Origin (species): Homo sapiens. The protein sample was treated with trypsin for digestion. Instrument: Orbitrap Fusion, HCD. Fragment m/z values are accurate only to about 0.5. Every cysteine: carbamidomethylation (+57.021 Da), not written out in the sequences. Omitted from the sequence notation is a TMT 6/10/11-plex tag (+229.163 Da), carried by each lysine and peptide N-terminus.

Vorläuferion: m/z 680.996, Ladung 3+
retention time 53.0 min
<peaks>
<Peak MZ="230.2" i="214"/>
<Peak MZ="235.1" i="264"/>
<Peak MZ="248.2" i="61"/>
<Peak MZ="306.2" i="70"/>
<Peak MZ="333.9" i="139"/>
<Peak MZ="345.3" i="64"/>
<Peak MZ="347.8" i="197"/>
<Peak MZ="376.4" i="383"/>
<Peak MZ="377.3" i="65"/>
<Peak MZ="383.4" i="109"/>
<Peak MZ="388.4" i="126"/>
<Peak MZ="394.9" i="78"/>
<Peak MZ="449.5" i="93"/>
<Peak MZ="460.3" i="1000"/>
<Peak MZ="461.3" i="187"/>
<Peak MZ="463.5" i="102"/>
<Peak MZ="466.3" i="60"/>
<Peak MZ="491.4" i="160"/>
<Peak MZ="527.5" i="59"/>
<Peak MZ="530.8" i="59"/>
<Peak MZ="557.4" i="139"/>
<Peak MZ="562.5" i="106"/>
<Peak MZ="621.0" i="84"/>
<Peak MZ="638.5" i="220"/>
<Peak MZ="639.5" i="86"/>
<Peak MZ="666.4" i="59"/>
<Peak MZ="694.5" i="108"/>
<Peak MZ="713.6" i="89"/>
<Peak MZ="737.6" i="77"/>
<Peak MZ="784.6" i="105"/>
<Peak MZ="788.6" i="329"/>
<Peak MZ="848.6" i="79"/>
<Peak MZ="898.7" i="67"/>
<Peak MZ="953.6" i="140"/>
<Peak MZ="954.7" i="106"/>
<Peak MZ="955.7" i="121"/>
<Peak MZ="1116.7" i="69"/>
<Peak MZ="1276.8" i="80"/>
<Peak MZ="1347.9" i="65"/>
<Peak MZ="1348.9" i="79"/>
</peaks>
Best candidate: DDPHACYS[+27.9949]TVFDK - more likely than not; DDPHACYST[+27.9949]VFDK - less likely
Too few site-determining ions to place the modification firmly.
From protein: Albumin (ALB, P02769) | Protein positions: 387-399 | Taxon: Bos taurus
Ions assigned (top candidate): 345.3 [b1], 347.8 [b4++], 376.4 [y1], 377.3 [y1 iso1], 383.4 [b5++], 460.3 [b2], 461.3 [b2 iso1], 463.5 [b6++], 491.4 [y2], 557.4 [b3], 638.5 [y3], 639.5 [y3 iso1], 694.5 [b4], 737.6 [y4], 953.6 [y6], 954.7 [y6 iso1], 1116.7 [y7], 1276.8 [y8], 1347.9 [y9]